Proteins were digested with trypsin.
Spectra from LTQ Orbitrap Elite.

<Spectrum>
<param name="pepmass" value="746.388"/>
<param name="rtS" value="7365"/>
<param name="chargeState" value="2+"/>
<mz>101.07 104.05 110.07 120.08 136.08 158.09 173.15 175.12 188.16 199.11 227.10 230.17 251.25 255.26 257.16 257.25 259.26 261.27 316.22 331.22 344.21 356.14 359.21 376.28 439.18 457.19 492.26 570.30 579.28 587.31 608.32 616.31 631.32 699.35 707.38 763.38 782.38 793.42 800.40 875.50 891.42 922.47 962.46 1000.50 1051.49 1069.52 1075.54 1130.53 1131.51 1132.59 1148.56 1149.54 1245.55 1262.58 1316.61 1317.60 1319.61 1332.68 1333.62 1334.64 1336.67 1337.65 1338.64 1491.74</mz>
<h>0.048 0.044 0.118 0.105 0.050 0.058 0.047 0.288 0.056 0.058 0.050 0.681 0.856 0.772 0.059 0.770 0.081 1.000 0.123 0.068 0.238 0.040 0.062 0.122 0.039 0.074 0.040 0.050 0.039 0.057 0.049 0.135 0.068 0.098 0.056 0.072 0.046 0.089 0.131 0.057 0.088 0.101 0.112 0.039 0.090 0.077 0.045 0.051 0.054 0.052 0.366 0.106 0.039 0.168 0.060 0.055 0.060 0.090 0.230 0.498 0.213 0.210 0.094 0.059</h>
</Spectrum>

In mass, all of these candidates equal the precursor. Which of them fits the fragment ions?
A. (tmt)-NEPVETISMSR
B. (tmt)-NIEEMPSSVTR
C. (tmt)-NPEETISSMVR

C
Count the b and y ions that match: 5 for A, 3 for B and 12 for C.

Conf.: 0.99
Fragment ions: imm. M at 104.05, y1-NH3 at 158.09, y1 at 175.12, tag ion at 230.17, y2-NH3 at 257.16, a1 at 316.22, b1 at 344.21, int. PEE at 356.14, int. PEET at 457.19, y4 at 492.26, b3 at 570.30, y5 at 579.28, b4 at 699.35, b5-H2O at 782.38, y7 at 793.42, b5 at 800.40, y8 at 922.47, b7 at 1000.50, y9 at 1051.49, b8-H2O at 1069.52, y10-H2O at 1130.53, y10-NH3 at 1131.51, y10 at 1148.56